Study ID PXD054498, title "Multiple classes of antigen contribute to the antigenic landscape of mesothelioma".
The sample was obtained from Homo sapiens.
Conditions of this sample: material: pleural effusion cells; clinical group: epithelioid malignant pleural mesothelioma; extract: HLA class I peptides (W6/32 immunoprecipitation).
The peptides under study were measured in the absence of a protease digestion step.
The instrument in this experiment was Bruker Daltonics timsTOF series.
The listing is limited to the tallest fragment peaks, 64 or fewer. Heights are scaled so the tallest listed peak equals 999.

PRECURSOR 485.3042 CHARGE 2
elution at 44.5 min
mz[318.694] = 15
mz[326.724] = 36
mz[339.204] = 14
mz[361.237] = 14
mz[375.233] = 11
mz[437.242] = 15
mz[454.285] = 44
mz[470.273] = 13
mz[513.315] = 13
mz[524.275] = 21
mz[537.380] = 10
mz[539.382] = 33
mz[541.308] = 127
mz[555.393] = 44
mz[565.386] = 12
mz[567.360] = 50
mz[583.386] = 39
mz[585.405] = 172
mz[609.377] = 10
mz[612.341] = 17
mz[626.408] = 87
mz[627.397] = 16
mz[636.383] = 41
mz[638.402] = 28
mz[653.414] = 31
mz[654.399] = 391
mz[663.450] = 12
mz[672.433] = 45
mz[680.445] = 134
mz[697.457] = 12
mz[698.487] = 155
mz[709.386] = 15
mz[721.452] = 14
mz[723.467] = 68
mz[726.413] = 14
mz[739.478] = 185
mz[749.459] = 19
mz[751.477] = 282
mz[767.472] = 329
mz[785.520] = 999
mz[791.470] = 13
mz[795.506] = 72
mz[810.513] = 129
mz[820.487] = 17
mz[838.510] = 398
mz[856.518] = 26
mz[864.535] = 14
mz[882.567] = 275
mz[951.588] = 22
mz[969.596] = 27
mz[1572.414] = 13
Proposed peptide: SPSLRILAI
Confidence: 99%
Competing matches: none
PTMs: none; Monoisotopic mass: 968.6019 Da; Error: -8.3 ppm; Share of listed intensity explained: 68%; Protein's organism: Homo sapiens; Precursor neutral mass: 968.594 Da; Order not shown by the fragments: none
Explained peaks: 318.69 [b6-H2O++]; 375.23 [b7-H2O++]; 513.32 [a5]; 524.28 [b5-NH3]; 541.31 [b5]; 567.36 [int(PSLRI)]; 585.41 [y5]; 636.38 [b6-H2O]; 680.45 [int(PSLRIL)]; 698.49 [y6]; 739.48 [a7]; 749.46 [b7-H2O]; 767.47 [b7]; 785.52 [y7]; 810.51 [a8]; 838.51 [b8]; 882.57 [y8]; 969.60 [parent]